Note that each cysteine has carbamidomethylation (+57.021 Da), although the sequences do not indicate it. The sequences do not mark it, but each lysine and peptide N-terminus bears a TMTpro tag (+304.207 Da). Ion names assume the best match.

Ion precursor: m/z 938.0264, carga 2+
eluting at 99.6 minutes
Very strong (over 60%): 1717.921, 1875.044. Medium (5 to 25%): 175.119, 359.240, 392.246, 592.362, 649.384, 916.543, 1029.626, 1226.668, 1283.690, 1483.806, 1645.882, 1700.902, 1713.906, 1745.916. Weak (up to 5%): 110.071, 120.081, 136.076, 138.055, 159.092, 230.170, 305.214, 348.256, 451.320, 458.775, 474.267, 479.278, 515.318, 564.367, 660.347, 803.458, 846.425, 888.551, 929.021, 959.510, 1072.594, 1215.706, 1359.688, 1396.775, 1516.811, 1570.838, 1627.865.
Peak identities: {"175.119": "y1 +R", "359.240": "y3 +LA", "474.267": "y4 +D", "660.347": "y5 +W", "846.425": "y6 +W", "959.510": "y7 +L", "1072.594": "y8 +L", "1226.668": "y10 +PG", "1283.690": "y11 +G", "1396.775": "y12 +L", "1483.806": "y13 +S", "392.246": "b1 +S", "479.278": "b2 +S", "592.362": "b3 +L", "649.384": "b4 +G", "803.458": "b6 +PG", "916.543": "b7 +L", "1029.626": "b8 +L", "1215.706": "b9 +W", "1516.811": "b11 +WD", "564.367": "a3", "888.551": "a7", "929.021": "precursor-H2O^2", "1875.044": "precursor", "159.092": "imm(W)", "305.214": "tag ion"}
Peptide matches:
  SSLGPGLLWWDLAR - very high, 99%
Matched intensity: 58%
Bond coverage: 11 of 13
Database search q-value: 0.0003
Neutral mass: 1874.038 Da
Order taken from the database: P5-G6, L12-A13

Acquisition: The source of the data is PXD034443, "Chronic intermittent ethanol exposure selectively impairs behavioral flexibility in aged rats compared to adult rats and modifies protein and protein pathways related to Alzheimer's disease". Sample organism: Rattus norvegicus. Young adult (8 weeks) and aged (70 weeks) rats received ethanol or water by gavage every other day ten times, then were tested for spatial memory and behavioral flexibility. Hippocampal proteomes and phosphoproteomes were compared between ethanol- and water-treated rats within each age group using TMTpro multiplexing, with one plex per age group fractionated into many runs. Conditions of this sample: material: hippocampus; time: young adult (8 weeks old at start); tmt mix: ethanol gavage and water gavage rats; fraction: 19. Protease for the digest: trypsin. Instrument used: Q Exactive HF.